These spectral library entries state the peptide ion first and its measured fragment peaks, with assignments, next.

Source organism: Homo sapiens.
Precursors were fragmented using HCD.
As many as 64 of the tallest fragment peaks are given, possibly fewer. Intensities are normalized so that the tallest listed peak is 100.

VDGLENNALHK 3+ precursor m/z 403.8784
110.072 19 immonium H
110.206 2
127.087 26
129.102 29 y1-H2O
130.086 10 y1-NH3
136.076 5
139.795 3
143.118 72 internal GL-CO
145.061 5 internal DG-CO
147.112 25 y1
156.077 4
169.097 36
169.617 3
171.112 25 internal GL
173.055 6 internal DG
175.090 4
175.118 5
186.123 6
187.108 47 a2
197.128 4
204.134 10
215.102 31 b2
239.161 25
240.134 11
251.149 10 internal LH
258.143 17
266.160 25 y2-H2O
272.123 9 b3
284.172 50 y2
286.139 29 internal DGL
299.061 7
339.205 5
357.211 6
395.701 9
397.252 26 y3
413.213 28 y7 2+
415.181 9 internal DGLE
468.292 26 y4
469.756 21 y8 2+
491.771 6
498.268 56 y9 2+
522.264 6
538.266 6
546.775 20 y10-H2O 2+
547.764 5
550.271 7
555.780 43 y10 2+
582.333 25 y5
637.297 19
661.324 5
679.338 27
696.382 84 y6
706.442 5
791.370 7
807.406 40 y7-H2O
808.393 28 y7-NH3
825.419 100 y7
839.863 6
849.415 7
1169.562 8
Match probability: 99%

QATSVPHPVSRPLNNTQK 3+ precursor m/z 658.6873
101.071 5 a1
110.072 3 immonium H
129.103 8 y1-H2O
130.086 4 y1-NH3
136.076 3
147.113 7 y1
154.097 3
155.081 6
166.061 7
172.108 12 a2
175.119 4
182.092 7 b2-H2O
183.077 3 b2-NH3
200.103 11 b2
207.124 5 internal PH-CO
210.898 4
235.119 26 internal PH
258.145 3 y2-NH3
284.123 5 b3-NH3
301.152 3 b3
335.135 7
343.162 3
352.173 3
353.146 13
370.173 5 b4-H2O
371.155 7 b4-NH3
380.210 3
415.729 11
424.219 4
451.231 4
452.213 7
469.240 9 b5-H2O
496.608 8
592.323 3 y16 3+
604.312 3 y5
610.323 2
627.353 32 y11 2+
641.007 3
641.339 4
646.682 9
647.014 21
649.363 2
649.778 7
650.325 4
650.814 3
652.686 63 parent-H2O 3+
653.018 100 parent-NH3 3+
671.355 3
687.368 3 y12-NH3 2+
695.881 9 y12 2+
703.353 3 b7-H2O
718.313 4
735.401 3 y13-H2O 2+
735.899 7 y13-NH3 2+
744.408 82 y13 2+
793.944 6 y14 2+
814.433 4
837.459 13 y15 2+
878.974 2 y16-H2O 2+
879.471 3 y16-NH3 2+
887.982 26 y16 2+
905.967 3 b17-NH3 2+
923.502 8 y17 2+
1253.698 21 y11
Match probability: 99%

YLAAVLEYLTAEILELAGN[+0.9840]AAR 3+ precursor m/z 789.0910
173.092 4 internal TA
175.119 17 y1
197.128 4 internal LT-H2O
199.180 4 internal IL-CO
201.086 6 internal AE
215.139 9 internal LT
227.175 5 internal IL
229.131 4 y2-NH3
242.150 5 internal AAV
243.133 18 internal LE
246.155 8 y2
249.159 30 a2
256.164 3 internal LAA
277.154 25 b2
302.133 7 internal TAE
314.170 4 internal AEI
317.192 66 y3
348.191 18 b3
355.232 4 internal LAAV
356.216 6 internal EIL
405.211 4
406.193 4 internal LEY
414.208 3 y4-H2O
419.227 13 b4
432.219 23 y4
472.213 3 y5-NH3
473.274 3
489.240 100 y5
490.303 6 a5
518.297 17 b5
560.276 74 y6
578.281 4
595.825 9
602.317 3
631.381 7 b6
647.339 7
669.352 5
673.360 54 y7
691.369 4
707.325 3
760.421 14 b7
784.391 8 y8-H2O
802.398 52 y8
804.419 5
820.406 9
843.461 4
914.496 6
915.485 43 y9
923.484 14 b8
933.492 7
1028.571 12 y10
1036.568 12 b9
1061.551 4
1062.538 4
1119.604 9 b10-H2O
1137.615 7 b10
1157.611 9 y11
1174.628 4
1190.643 10 b11-H2O
1208.648 4 b11
1228.650 6 y12
1329.699 7 y13
1337.694 19 b12
1450.773 4 b13
Match probability: 99%

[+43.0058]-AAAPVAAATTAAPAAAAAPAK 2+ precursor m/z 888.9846
101.004 37
110.072 15
112.051 18
127.039 8
143.082 9
152.057 16
158.964 29
169.097 22
214.119 100 internal AAA
239.095 18
240.134 42 internal AAP
257.161 36
285.156 55 internal AAAA
299.062 18
311.172 65 internal AAPA
315.204 47 y3
354.212 13
355.071 34
356.192 15
359.029 32
362.204 24
379.161 9
382.209 59 internal PAAAA
386.242 8 y4
429.087 24
444.739 20
445.197 23
445.247 18
446.119 26
446.235 35
452.598 15
453.246 60 b5
483.256 8
509.275 8
524.285 73 b6
595.321 50 b7
624.297 22
666.355 26 b8
700.329 40
711.323 59
712.316 17
719.798 16
722.310 21
722.813 25
723.302 15
726.380 16
730.296 7
737.904 22
746.911 85
767.442 79 y9
769.406 16
776.320 46
789.468 20
797.414 15
826.357 9
838.483 52 y10
909.516 46 y11
939.491 8 b11
1010.560 51 y12
1111.616 80 y13
1182.647 62 y14
1253.689 49 y15
1324.733 29 y16
1492.819 50
Match probability: 99%

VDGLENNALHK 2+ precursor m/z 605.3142
110.071 4 immonium H
126.404 5
129.102 8 y1-H2O
138.332 4
143.117 10 internal GL-CO
147.112 8 y1
169.096 6
171.113 8 internal GL
173.053 5 internal DG
187.107 28 a2
215.102 39 b2
218.992 5
255.019 7
272.124 76 b3
274.014 9
284.008 27
284.171 41 y2
339.202 36
357.212 13
397.253 16 y3
407.432 9
448.174 8
454.976 9
468.296 11 y4
489.263 8 y9-H2O 2+
496.996 8
498.264 84 y9 2+
509.993 11
517.058 8
555.780 40 y10 2+
582.332 10 y5
596.308 9 parent-H2O 2+
629.808 9
696.375 42 y6
705.916 10
714.443 8
807.404 12 y7-H2O
808.394 13 y7-NH3
825.415 100 y7
995.524 42 y9
1110.551 36 y10
Match probability: 99%